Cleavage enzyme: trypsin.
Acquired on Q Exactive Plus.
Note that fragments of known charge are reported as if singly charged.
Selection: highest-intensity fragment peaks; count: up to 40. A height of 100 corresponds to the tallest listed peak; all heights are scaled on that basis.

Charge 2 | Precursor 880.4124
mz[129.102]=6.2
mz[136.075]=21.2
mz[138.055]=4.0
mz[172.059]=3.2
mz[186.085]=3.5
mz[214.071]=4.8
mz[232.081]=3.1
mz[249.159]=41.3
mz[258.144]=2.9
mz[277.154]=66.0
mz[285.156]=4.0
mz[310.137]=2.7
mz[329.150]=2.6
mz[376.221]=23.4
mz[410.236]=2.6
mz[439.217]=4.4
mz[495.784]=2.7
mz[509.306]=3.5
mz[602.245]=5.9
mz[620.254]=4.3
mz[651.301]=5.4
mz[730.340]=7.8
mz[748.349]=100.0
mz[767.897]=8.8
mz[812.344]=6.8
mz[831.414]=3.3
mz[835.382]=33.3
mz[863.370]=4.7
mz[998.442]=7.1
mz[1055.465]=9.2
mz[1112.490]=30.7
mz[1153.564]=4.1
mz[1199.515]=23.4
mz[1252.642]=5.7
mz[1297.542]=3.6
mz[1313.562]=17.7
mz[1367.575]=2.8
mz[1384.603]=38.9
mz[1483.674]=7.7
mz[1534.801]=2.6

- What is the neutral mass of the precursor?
  The m/z less the proton mass (1.00728), all multiplied by 2, is 1758.810 Da.

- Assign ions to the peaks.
  439.217 -> y3; 651.301 -> y5; 748.349 -> y6; 835.382 -> y7; 998.442 -> y8; 1055.465 -> y9; 1112.490 -> y10; 1199.515 -> y11; 1313.562 -> y12; 1384.603 -> y13; 1483.674 -> y14; 277.154 -> b2; 376.221 -> b3; 129.102 -> y1-H2O; 258.144 -> y2-H2O; 730.340 -> y6-H2O; 1367.575 -> y13-NH3; 249.159 -> a2; 186.085 -> int(AN); 285.156 -> int(VAN); 310.137 -> int(PPD); 602.245 -> int(PPDYE); 136.075 -> immonium Y

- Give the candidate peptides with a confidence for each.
  LYVANSGGYSPPDYEK
Est. probability: 99%

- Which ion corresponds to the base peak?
  The peak at m/z 748.349 is assigned to y6, which represents the last 6 residues (PPDYEK), charge 1+.

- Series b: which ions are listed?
  b2 and b3.

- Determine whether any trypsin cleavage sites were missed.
  No, none.

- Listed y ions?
  y3, y5, y6, y7, y8, y9, y10, y11, y12, y13 and y14.